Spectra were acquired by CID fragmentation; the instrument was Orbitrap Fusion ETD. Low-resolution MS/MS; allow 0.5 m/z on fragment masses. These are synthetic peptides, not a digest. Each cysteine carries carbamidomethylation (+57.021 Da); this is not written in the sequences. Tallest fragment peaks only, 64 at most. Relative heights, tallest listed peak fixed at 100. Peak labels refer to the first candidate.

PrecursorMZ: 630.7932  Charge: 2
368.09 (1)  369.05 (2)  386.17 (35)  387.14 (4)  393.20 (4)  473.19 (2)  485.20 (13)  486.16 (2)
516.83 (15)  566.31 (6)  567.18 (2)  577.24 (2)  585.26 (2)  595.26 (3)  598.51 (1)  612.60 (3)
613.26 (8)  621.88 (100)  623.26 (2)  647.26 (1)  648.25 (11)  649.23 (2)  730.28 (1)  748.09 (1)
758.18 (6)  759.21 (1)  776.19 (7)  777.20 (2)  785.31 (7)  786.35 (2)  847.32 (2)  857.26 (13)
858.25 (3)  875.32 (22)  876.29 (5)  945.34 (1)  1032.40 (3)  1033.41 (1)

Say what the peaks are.
m/z 386.17: y3
m/z 485.20: y4
m/z 648.25: y5
m/z 785.31: y6
m/z 393.20: y6^2+
m/z 473.19: y7^2+
m/z 1032.40: y8
m/z 516.83: y8^2+
m/z 566.31: y9^2+
m/z 613.26: b5
m/z 776.19: b6
m/z 875.32: b7
m/z 369.05: y3-NH3
m/z 595.26: b5-H2O
m/z 758.18: b6-H2O
m/z 857.26: b7-H2O
m/z 585.26: a5
m/z 621.88: p-H2O^2+
m/z 387.14: y3 13C
m/z 486.16: y4 13C
m/z 649.23: y5 13C
m/z 759.21: b6-H2O 13C
m/z 777.20: b6 13C
m/z 786.35: y6 13C
m/z 858.25: b7-H2O 13C
m/z 876.29: b7 13C
m/z 1033.41: y8 13C

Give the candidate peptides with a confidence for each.
EVSCHYVPNR (prob. 0.99)

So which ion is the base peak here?
m/z 621.88, ion p-H2O^2+, the whole peptide after loss of water.

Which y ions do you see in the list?
y3, y4, y5, y6, y7, y8 and y9.

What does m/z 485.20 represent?
Assignment for m/z 485.20: y4, i.e. the last 4 residues (VPNR), charge 1+.

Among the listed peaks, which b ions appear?
b5, b6 and b7.